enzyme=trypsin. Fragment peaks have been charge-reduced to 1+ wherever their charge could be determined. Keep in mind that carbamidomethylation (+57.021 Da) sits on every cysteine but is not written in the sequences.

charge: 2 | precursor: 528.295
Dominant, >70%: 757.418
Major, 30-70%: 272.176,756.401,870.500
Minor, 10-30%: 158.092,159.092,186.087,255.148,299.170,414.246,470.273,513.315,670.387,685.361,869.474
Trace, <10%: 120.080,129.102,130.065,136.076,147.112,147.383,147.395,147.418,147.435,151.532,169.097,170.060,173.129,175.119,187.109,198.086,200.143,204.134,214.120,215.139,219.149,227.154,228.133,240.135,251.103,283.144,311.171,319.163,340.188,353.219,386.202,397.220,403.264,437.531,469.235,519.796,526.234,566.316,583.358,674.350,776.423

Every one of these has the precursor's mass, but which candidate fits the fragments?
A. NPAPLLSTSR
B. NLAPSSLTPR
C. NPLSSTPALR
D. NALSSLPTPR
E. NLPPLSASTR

Candidate D. The b and y ion matches total 2 for A, 5 for B, 1 for C, 10 for D and 2 for E.

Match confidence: 0.99
Ion assignments: 175.119 [y1 +R]; 272.176 [y2 +P]; 470.273 [y4 +PT]; 583.358 [y5 +L]; 670.387 [y6 +S]; 757.418 [y7 +S]; 870.500 [y8 +L]; 186.087 [b2 +NA]; 299.170 [b3 +L]; 386.202 [b4 +S]; 255.148 [y2-NH3]; 158.092 [a2]